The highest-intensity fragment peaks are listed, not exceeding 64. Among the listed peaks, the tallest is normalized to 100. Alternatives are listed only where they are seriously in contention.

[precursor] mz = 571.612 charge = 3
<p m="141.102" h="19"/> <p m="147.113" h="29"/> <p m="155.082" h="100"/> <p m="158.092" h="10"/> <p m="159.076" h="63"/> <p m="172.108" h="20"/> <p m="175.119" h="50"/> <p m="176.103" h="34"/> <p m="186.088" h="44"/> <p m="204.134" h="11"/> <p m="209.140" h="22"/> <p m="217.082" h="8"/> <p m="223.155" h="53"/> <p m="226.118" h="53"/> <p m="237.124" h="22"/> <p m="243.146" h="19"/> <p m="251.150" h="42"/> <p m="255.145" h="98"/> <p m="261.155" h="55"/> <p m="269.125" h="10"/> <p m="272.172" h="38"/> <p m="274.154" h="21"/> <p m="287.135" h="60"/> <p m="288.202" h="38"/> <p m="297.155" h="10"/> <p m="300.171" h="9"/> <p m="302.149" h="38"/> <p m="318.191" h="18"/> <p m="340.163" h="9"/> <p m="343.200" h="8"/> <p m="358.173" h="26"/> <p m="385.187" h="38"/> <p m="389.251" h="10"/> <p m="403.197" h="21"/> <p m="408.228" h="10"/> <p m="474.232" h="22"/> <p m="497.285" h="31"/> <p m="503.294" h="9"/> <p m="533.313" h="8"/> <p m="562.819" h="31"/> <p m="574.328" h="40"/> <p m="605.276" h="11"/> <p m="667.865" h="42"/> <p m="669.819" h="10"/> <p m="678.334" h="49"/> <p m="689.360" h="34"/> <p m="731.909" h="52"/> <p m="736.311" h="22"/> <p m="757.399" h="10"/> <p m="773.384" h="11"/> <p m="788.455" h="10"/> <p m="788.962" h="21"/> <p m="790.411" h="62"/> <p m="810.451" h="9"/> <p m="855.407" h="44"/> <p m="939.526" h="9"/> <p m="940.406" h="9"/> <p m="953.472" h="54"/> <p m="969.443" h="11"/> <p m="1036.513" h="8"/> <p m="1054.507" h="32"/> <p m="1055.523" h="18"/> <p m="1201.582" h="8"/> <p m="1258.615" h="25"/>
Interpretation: TGQAPGFTYTDANKNK
Est. probability: 99%
Other contenders: none found
Matched intensity: 41%
Backbone bonds with an ion: 14 of 15
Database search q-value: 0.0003
Protein match: Cytochrome c (CYCS, P00004)
Protein's organism: Equus caballus
Observed mass: 1711.814 Da
Peak labels:
<p m="141.102" h="19"/>[?] <p m="147.113" h="29"/>[y1] <p m="155.082" h="100"/>[?] <p m="158.092" h="10"/>[?] <p m="159.076" h="63"/>[b2] <p m="172.108" h="20"/>[?] <p m="175.119" h="50"/>[?] <p m="176.103" h="34"/>[?] <p m="186.088" h="44"/>[?] <p m="204.134" h="11"/>[?] <p m="209.140" h="22"/>[?] <p m="217.082" h="8"/>[?] <p m="223.155" h="53"/>[?] <p m="226.118" h="53"/>[int APG] <p m="237.124" h="22"/>[?] <p m="243.146" h="19"/>[y2-H2O] <p m="251.150" h="42"/>[?] <p m="255.145" h="98"/>[?] <p m="261.155" h="55"/>[y2] <p m="269.125" h="10"/>[b3-H2O] <p m="272.172" h="38"/>[?] <p m="274.154" h="21"/>[?] <p m="287.135" h="60"/>[b3] <p m="288.202" h="38"/>[?] <p m="297.155" h="10"/>[int QAP] <p m="300.171" h="9"/>[?] <p m="302.149" h="38"/>[int PGF] <p m="318.191" h="18"/>[?] <p m="340.163" h="9"/>[b4-H2O] <p m="343.200" h="8"/>[?] <p m="358.173" h="26"/>[b4] <p m="385.187" h="38"/>[?] <p m="389.251" h="10"/>[y3] <p m="403.197" h="21"/>[int PGFT] <p m="408.228" h="10"/>[?] <p m="474.232" h="22"/>[?] <p m="497.285" h="31"/>[?] <p m="503.294" h="9"/>[y4] <p m="533.313" h="8"/>[?] <p m="562.819" h="31"/>[?] <p m="574.328" h="40"/>[y5] <p m="605.276" h="11"/>[?] <p m="667.865" h="42"/>[?] <p m="669.819" h="10"/>[y12-NH3++] <p m="678.334" h="49"/>[y12++] <p m="689.360" h="34"/>[y6] <p m="731.909" h="52"/>[?] <p m="736.311" h="22"/>[?] <p m="757.399" h="10"/>[?] <p m="773.384" h="11"/>[y7-NH3] <p m="788.455" h="10"/>[?] <p m="788.962" h="21"/>[?] <p m="790.411" h="62"/>[y7] <p m="810.451" h="9"/>[?] <p m="855.407" h="44"/>[?] <p m="939.526" h="9"/>[?] <p m="940.406" h="9"/>[?] <p m="953.472" h="54"/>[y8] <p m="969.443" h="11"/>[?] <p m="1036.513" h="8"/>[y9-H2O] <p m="1054.507" h="32"/>[y9] <p m="1055.523" h="18"/>[?] <p m="1201.582" h="8"/>[y10] <p m="1258.615" h="25"/>[y11]

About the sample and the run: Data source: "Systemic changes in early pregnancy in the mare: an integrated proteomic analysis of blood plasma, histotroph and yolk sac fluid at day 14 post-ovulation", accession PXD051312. Sample species: Equus caballus. Digest: trypsin. Spectra were acquired by HCD fragmentation.